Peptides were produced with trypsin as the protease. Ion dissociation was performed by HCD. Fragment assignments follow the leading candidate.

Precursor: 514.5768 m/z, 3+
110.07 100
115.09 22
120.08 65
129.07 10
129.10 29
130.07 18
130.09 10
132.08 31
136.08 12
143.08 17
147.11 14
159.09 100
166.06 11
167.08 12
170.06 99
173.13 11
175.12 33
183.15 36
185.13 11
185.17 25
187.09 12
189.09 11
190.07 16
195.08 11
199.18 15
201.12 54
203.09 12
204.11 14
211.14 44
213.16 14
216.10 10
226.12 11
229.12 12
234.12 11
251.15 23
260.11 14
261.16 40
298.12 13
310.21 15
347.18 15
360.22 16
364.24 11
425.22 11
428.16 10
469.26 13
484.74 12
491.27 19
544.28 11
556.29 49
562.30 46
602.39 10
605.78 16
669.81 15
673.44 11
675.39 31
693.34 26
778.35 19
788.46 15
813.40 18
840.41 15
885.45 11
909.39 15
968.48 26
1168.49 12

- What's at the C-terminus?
  It is arginine (R).

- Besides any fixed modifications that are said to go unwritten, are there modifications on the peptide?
  No.

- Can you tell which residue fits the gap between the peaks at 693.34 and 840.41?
  With a residue mass of 147.07, phenylalanine (F) matches the gap of 147.07.

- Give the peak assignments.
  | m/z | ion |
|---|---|
| 175.12 | y1+ +R |
| 469.26 | y3+ +FF |
| 556.29 | y4+ +S |
| 693.34 | y5+ +H |
| 347.18 | y5++ |
| 840.41 | y6+ +F |
| 968.48 | y8+ +GA |
| 484.74 | y8++ |
| 605.78 | y10-NH3++ |
| 669.81 | y11-NH3++ |
| 298.12 | b2-NH3+ |
| 260.11 | internal MGA |
| 110.07 | immonium H |
| 120.08 | immonium F |
| 159.09 | immonium W |

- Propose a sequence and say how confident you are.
  WQQMGAFHSFFR
ID confidence: very strong, 99%
Alternatives: -
Probable co-eluting peptide: AAVTNSPLIIAMVNK [z=3] - b2+ 143.08, y1+ 147.11, y2+ 261.16, y3+ 360.22, y4+ 491.27, b6+ 544.28, y5+ 562.30, y6+ 675.39